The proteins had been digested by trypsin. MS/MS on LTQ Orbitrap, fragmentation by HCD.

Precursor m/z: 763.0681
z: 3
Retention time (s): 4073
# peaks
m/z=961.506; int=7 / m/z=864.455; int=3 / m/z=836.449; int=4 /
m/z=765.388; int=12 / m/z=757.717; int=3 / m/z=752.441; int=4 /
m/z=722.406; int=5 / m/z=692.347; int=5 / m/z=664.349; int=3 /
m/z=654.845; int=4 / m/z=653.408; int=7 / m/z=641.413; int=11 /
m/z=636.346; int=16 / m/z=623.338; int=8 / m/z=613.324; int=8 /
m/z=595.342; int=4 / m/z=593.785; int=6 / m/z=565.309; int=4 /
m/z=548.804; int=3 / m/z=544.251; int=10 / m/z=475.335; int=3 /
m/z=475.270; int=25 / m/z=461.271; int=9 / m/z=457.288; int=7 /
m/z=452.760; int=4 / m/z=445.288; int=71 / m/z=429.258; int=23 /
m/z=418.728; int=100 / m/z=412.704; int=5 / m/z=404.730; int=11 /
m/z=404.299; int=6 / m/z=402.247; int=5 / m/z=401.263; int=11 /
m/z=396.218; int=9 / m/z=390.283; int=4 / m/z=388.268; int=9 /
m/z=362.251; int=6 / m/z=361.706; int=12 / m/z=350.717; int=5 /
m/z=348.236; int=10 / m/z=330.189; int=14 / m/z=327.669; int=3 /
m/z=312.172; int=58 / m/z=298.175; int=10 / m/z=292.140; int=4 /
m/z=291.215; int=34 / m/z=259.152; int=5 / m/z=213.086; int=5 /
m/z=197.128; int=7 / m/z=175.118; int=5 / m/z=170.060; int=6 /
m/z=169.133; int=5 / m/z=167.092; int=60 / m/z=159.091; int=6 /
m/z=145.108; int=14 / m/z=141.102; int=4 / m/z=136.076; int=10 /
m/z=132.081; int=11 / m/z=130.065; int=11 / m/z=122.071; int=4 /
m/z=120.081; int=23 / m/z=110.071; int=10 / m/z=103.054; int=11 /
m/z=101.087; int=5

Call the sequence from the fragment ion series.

The 3+ precursor ion, m/z 763.0681, has neutral mass 2286.182 Da.

Reading from the C-terminal end, the y series starts at water plus a proton (19.018):
y1 175.118: +156.100 = R
y ion 565.309: +390.191 = residues left unassigned
y ion 636.346: +71.037 = A
y ion 765.388: +129.042 = E
y ion 864.455: +99.067 = V
y ion 961.506: +97.051 = P
The whole peptide (MH+) lies 1325.68 above the last y ion, matching residues left unassigned

b ladder, read from the N-terminal end, beginning with a proton (1.007):
b1 259.152: +258.145 = N with the terminal +144.10
b2 330.189: +71.037 = A
b3 429.258: +99.069 = V
b4 623.338: +194.080 = H(+57.02)
b5 722.406: +99.068 = V
b6 836.449: +114.043 = N

From b 836.449, y 961.506 and the neutral mass: 490.24 = residues left unassigned

Sequence with mass gaps: [iTRAQ4plex]-NAVH[Carbamidomethyl]VN(490.24 Da)PVEA(390.191 Da)R.

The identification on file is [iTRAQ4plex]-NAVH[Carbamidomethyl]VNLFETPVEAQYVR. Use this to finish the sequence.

Gap 490.24 -> LFET (490.243)
Gap 390.191 -> QYV (390.190)
The whole peptide comes to 2286.188 Da, against 2286.182 measured.

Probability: 90%
Peak labels:
ion	m/z
b6^2	418.728
b4^2	312.172
b7^2	475.270
F immonium	120.081
b3	429.258
y5	636.346
whole tag	145.108
b2	330.189
y6	765.388
b5^2	361.706
a3	401.263
H immonium	110.071
TPV internal	298.175
Y immonium	136.076
b4	623.338
b9^2	613.324
y8	961.506
PV internal	197.128
PV-28 internal	169.133
b5	722.406
y1	175.118
b1	259.152
y4	565.309
b10-18^2	654.845
a4	595.342
b6	836.449
b8^2	548.804
y7	864.455